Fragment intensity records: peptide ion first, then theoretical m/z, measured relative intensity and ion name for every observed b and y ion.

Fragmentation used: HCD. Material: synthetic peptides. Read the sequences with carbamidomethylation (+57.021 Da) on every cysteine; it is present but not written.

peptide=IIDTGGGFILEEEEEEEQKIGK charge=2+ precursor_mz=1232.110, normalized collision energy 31
```text
- 761.383 <100.00> (b8+)
- 1589.754 <85.01> (y13+)
- 1476.670 <62.99> (y12+)
- 317.218 <58.01> (y3+)
- 204.134 <54.00> (y2+)
- 1347.627 <49.00> (y11+)
- 445.313 <47.00> (y4+)
- 874.467 <46.00> (b9+)
- 573.372 <37.99> (y5+)
- 702.414 <33.01> (y6+)
- 227.175 <32.01> (b2+)
- 1061.513 <31.01> (y19++)
- 1218.585 <31.01> (y10+)
- 831.457 <30.00> (y7+)
- 1702.838 <30.00> (y14+)
- 342.202 <29.00> (b3+)
- 614.314 <29.00> (b7+)
- 960.500 <29.00> (y8+)
- 1089.542 <29.00> (y9+)
- 1119.026 <20.00> (y20++)
- 1010.989 <16.00> (y18++)
- 443.250 <15.00> (b4+)
- 987.551 <12.00> (b10+)
- 147.113 <9.00> (y1+)
- 1849.907 <8.00> (y15+)
- 500.271 <7.00> (b5+)
- 953.968 <7.00> (y16++)
- 1906.928 <7.00> (y16+)
- 1963.949 <7.00> (y17+)
- 795.381 <6.00> (y13++)
- 851.923 <6.00> (y14++)
- 1116.594 <6.00> (b11+)
- 1175.568 <6.00> (y21++)
- 982.478 <5.00> (y17++)
- 557.293 <4.00> (b6+)
- 1245.636 <4.00> (b12+)
- 1761.807 <3.00> (b16+)
- 738.839 <2.00> (y12++)
- 1890.849 <2.00> (b17+)
```

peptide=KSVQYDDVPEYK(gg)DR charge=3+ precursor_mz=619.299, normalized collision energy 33
```text
- 921.442 <100.00> (y6+)
- 836.378 <74.02> (b7+)
- 461.225 <71.00> (y6++)
- 695.347 <54.98> (y4+)
- 824.390 <40.99> (y5+)
- 935.447 <24.00> (b8+)
- 532.284 <13.00> (y3+)
- 175.119 <11.00> (y1+)
- 721.352 <9.00> (b6+)
- 606.325 <6.00> (b5+)
- 290.146 <5.00> (y2+)
- 443.261 <5.00> (b4+)
- 315.203 <3.00> (b3+)
- 348.177 <2.00> (y4++)
- 216.134 <1.00> (b2+)
- 361.179 <1.00> (b6++)
- 418.693 <1.00> (b7++)
- 1020.511 <1.00> (y7+)
- 1161.542 <1.00> (b10+)
```

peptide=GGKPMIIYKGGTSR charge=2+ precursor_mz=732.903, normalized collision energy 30
```text
- 611.834 <100.00> (y11++)
- 1222.661 <89.99> (y11+)
- 881.484 <43.99> (y8+)
- 768.400 <35.01> (y7+)
- 994.568 <23.00> (y9+)
- 477.242 <22.00> (y5+)
- 584.323 <18.01> (b6+)
- 605.337 <17.00> (y6+)
- 1125.609 <16.00> (y10+)
- 243.145 <14.00> (b3+)
- 471.238 <10.00> (b5+)
- 675.882 <10.00> (y12++)
- 175.119 <8.00> (y1+)
- 697.407 <8.00> (b7+)
- 497.788 <7.00> (y9++)
- 340.198 <5.00> (b4+)
- 563.308 <4.00> (y10++)
- 860.470 <4.00> (b8+)
- 420.220 <3.00> (y4+)
- 704.392 <3.00> (y13++)
```

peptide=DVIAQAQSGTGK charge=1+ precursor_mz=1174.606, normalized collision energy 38
```text
- 328.187 <100.00> (b3+)
- 215.103 <97.02> (b2+)
- 449.235 <56.01> (y5+)
- 399.224 <54.98> (b4+)
- 204.134 <37.99> (y2+)
- 648.331 <32.01> (y7+)
- 362.203 <26.00> (y4+)
- 305.182 <20.00> (y3+)
- 598.320 <18.99> (b6+)
- 577.294 <18.01> (y6+)
```

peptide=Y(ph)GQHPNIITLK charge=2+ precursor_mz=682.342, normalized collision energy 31
```text
- 798.508 <100.00> (y7+)
- 566.176 <70.02> (b4+)
- 361.245 <52.98> (y3+)
- 890.356 <50.98> (b7+)
- 147.113 <50.00> (y1+)
- 1003.440 <45.00> (b8+)
- 260.197 <37.01> (y2+)
- 935.567 <20.00> (y8+)
- 777.272 <18.99> (b6+)
- 468.287 <18.01> (y8++)
- 552.747 <18.01> (b9++)
- 474.329 <16.00> (y4+)
- 560.827 <9.00> (y10++)
- 1104.487 <8.00> (b9+)
- 1217.571 <8.00> (b10+)
- 429.117 <7.00> (b3+)
- 701.456 <6.00> (y6+)
- 301.058 <5.00> (b2+)
- 445.681 <5.00> (b7++)
- 587.413 <4.00> (y5+)
- 502.223 <2.00> (b8++)
- 389.139 <1.00> (b6++)
```

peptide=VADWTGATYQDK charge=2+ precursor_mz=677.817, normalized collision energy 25
```text
- 782.368 <100.00> (y7+)
- 883.416 <98.00> (y8+)
- 1184.522 <49.00> (y10+)
- 286.140 <41.99> (b3+)
- 171.113 <31.01> (b2+)
- 1069.495 <28.00> (y9+)
- 654.309 <20.00> (y5+)
- 1255.559 <16.00> (y11+)
- 573.267 <14.00> (b5+)
- 725.346 <14.00> (y6+)
- 472.219 <13.00> (b4+)
- 553.262 <13.00> (y4+)
- 262.140 <10.00> (y2+)
- 390.198 <8.00> (y3+)
- 535.251 <7.00> (y9++)
- 592.765 <5.00> (y10++)
- 701.325 <4.00> (b7+)
- 147.113 <3.00> (y1+)
- 630.288 <3.00> (b6+)
- 628.283 <2.00> (y11++)
- 802.373 <2.00> (b8+)
- 1093.495 <1.00> (b10+)
- 1208.522 <1.00> (b11+)
```

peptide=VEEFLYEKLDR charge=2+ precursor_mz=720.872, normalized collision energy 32
```text
- 823.431 <100.00> (y6+)
- 229.118 <60.99> (b2+)
- 936.515 <60.99> (y7+)
- 1212.626 <48.00> (y9+)
- 1083.583 <46.00> (y8+)
- 358.161 <43.99> (b3+)
- 660.367 <38.99> (y5+)
- 175.119 <29.00> (y1+)
- 531.325 <26.00> (y4+)
- 606.817 <25.00> (y9++)
- 542.295 <23.00> (y8++)
- 671.338 <23.00> (y10++)
- 468.761 <12.00> (y7++)
- 403.230 <10.00> (y3+)
- 505.229 <10.00> (b4+)
- 1341.668 <9.00> (y10+)
- 290.146 <7.00> (y2+)
- 412.219 <7.00> (y6++)
- 1266.625 <4.00> (b10+)
- 618.313 <2.00> (b5+)
- 1038.514 <2.00> (b8+)
```